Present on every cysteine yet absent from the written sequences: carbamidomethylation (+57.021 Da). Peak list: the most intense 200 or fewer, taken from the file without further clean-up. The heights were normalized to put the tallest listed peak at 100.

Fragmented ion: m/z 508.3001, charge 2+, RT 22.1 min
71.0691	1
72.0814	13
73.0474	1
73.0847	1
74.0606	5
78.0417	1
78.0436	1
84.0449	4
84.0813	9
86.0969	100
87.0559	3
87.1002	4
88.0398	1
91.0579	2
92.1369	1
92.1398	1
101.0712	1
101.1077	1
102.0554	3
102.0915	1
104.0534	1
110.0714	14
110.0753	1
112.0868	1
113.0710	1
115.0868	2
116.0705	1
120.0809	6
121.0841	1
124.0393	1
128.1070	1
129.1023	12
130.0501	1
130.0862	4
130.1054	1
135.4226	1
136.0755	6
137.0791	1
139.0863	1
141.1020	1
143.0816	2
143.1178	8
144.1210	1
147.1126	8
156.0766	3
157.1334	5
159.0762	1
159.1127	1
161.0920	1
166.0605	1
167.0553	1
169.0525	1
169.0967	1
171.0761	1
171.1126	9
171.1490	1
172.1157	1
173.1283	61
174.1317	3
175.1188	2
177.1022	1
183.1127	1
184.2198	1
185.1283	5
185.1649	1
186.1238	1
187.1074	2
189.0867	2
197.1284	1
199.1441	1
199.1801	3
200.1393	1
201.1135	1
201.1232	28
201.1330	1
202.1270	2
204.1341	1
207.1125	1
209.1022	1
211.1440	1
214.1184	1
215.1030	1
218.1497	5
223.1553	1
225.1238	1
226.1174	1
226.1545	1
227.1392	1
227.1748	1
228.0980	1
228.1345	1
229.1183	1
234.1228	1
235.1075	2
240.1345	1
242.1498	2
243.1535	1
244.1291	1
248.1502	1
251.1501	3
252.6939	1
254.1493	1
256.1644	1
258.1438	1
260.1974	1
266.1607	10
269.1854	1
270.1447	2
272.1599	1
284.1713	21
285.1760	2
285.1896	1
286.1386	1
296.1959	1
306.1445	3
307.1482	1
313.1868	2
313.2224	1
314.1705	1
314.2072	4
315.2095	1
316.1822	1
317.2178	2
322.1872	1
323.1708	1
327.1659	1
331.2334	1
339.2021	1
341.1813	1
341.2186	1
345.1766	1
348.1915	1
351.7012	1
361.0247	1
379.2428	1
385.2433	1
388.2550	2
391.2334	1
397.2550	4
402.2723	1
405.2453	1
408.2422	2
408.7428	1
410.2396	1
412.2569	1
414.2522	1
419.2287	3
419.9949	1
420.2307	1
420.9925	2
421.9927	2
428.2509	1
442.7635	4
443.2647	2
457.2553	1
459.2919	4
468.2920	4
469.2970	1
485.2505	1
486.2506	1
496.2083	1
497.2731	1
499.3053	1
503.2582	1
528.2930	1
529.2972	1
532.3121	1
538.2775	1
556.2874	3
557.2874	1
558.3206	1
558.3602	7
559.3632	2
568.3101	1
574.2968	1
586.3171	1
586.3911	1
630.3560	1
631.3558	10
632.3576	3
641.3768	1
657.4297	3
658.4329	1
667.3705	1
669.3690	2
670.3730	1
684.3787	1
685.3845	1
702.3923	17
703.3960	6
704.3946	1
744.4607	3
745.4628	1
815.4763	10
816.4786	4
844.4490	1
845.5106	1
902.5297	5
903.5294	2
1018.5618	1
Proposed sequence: SLIAYAIHK - 0.99
Elemental formula: C48H78N12O12
Explained intensity: 68%
Residues whose order the peaks leave open: S1-L2
Explained peaks:
84.0813	immonium K-NH3
86.0969	immonium L/I
87.1002	immonium L/I isotope
101.1077	immonium K
110.0714	immonium H
129.1023	y1-H2O
130.0862	y1-NH3
130.1054	y1-H2O isotope
136.0755	immonium Y
137.0791	immonium Y isotope
147.1126	y1
157.1334	internal-IA-CO
173.1283	a2
174.1317	a2 isotope
183.1127	b2-H2O
185.1283	internal-IA
199.1801	internal-LI-CO
201.1232	b2
202.1270	b2 isotope
207.1125	internal-AY-CO
223.1553	internal-IH-CO
227.1748	internal-LI
235.1075	internal-AY
251.1501	internal-IH
266.1607	y2-H2O
284.1713	y2
285.1760	y2 isotope
296.1959	b3-H2O
306.1445	internal-AYA
307.1482	internal-AYA isotope
314.2072	b3
315.2095	b3 isotope
316.1822	y5 2+
322.1872	internal-AIH
348.1915	internal-IAY
351.7012	y6 2+
379.2428	y3-H2O
385.2433	b4
397.2550	y3
408.2422	y7 2+
408.7428	y7 2+ isotope
419.2287	internal-IAYA
420.2307	internal-IAYA isotope
468.2920	y4
469.2970	y4 isotope
485.2505	internal-YAIH
486.2506	internal-YAIH isotope
631.3558	y5
632.3576	y5 isotope
702.3923	y6
703.3960	y6 isotope
704.3946	y6 2nd isotope
815.4763	y7
816.4786	y7 isotope
Probably mixed in: IGTSVVAAVAK/2 at m/z 508.31, with b2 171.1126, y2 218.1497, b3 272.1599, y3 317.2178, y4 388.2550, y5 459.2919, y6 558.3602, y7 657.4297, y8 744.4607, y9 845.5106, y10 902.5297

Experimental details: The specimen is from Roseburia intestinalis L1-82. Conditions of this sample: strain: L1-82; genome: PRJNA30005; medium: YCFA with 0.5% glucose; time: mid-exponential phase. Enzymatic digestion was performed using trypsin. Peptides were fragmented with HCD and the spectra were recorded on Q Exactive.